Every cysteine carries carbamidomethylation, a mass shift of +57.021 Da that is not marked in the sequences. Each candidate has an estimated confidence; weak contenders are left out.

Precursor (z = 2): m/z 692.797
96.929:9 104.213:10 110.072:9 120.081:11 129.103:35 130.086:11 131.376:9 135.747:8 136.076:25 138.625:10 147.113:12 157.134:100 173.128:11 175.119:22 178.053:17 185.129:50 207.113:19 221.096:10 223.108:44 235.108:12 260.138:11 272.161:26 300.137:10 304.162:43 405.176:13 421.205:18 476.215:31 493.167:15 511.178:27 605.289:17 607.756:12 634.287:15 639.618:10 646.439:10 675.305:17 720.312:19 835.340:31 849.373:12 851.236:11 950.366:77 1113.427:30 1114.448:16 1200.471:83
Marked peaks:
175.119	y1 +R
304.162	y2 +E
605.289	y5 +SVD
720.312	y6 +D
835.340	y7 +D
950.366	y8 +D
1113.427	y9 +Y
1200.471	y10 +S
185.129	b2 +AL
272.161	b3 +S
157.134	a2
136.076	imm Y
Best candidate: ALSYDDDSVDER
Match confidence: very strong, 99%
Formula: C56H85N15O26
Theoretical neutral mass: 1383.5790 Da
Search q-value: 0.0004
Taxon: Saccharomyces cerevisiae
Residues the ladder does not order: A1-L2, S8-D10

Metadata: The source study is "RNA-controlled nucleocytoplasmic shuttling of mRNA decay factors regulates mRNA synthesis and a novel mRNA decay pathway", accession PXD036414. Sample species: Saccharomyces cerevisiae. The sample: treatment: anti-FLAG pull-down (bait Xrn1-FLAG); extract: SDS-PAGE in-gel tryptic digest. Protein cleavage by trypsin. Instrument: Q Exactive; fragmentation: HCD.